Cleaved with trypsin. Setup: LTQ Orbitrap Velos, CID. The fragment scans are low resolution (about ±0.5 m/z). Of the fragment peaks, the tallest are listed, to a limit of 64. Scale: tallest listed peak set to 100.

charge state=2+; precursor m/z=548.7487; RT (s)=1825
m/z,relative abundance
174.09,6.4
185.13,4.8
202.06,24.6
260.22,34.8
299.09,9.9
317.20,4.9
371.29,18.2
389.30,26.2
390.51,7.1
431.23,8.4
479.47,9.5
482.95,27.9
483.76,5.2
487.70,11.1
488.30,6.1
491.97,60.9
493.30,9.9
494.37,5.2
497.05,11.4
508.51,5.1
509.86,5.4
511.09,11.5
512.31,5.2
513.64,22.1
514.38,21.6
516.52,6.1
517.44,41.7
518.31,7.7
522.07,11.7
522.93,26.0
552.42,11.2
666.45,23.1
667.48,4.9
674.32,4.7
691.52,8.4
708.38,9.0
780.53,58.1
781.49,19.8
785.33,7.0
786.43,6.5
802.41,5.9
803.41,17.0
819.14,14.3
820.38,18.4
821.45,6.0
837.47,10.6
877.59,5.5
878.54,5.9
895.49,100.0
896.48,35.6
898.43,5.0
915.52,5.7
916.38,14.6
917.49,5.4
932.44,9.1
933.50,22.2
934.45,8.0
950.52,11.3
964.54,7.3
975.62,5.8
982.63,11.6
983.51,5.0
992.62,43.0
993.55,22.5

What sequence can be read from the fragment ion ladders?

Taking the precursor at m/z 548.7487 with its charge of 2+, we get a neutral mass of 1095.483 Da.

y series | from C-terminus | start H2O + H+ (19.018):
y2 260.22: +241.20 = maybe K/Q + L/I; order not shown
y3 389.30: +129.08 = E
y4 552.42: +163.12 = Y
y5 666.45: +114.03 = N
y6 780.53: +114.08 = N
y7 895.49: +114.96 = D
y8 982.63: +87.14 = S
Whole peptide (MH+) minus the last y ion: 113.86 = N

Reading the b ions from the N-terminus, with a proton (1.007) as the start:
b2 202.06: +201.05 = maybe N + S; order not shown
b3 317.20: +115.14 = D
b4 431.23: +114.03 = N
b6 708.38: +277.15 = maybe N + Y; order not shown
b7 837.47: +129.09 = E
b8 950.52: +113.05 = L/I
What is left from the last b ion to MH+ less water: 127.96 = K/Q

For the matched peptide, NSDNNYEIK, the calculated mass is 1095.483 Da. The mass differences alone cannot distinguish L from I or K from Q.

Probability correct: 99%
Marked peaks: y2 = 260.22 | y3 = 389.30 | y4 = 552.42 | y5 = 666.45 | y6 = 780.53 | y7 = 895.49 | y8 = 982.63 | y8++ = 491.97 | b2 = 202.06 | b3 = 317.20 | b4 = 431.23 | b6 = 708.38 | b7 = 837.47 | b8 = 950.52 | y3-H2O = 371.29 | y7-H2O = 877.59 | y7-NH3 = 878.54 | y8-H2O = 964.54 | y8-H2O++ = 482.95 | b2-NH3 = 185.13 | b3-H2O = 299.09 | b7-NH3 = 820.38 | b8-H2O = 932.44 | b8-NH3 = 933.50 | a2 = 174.09 | y5 isotope = 667.48 | y6 isotope = 781.49 | b7-NH3 isotope = 821.45 | y7 isotope = 896.48 | b8-NH3 isotope = 934.45 | y8 isotope = 983.51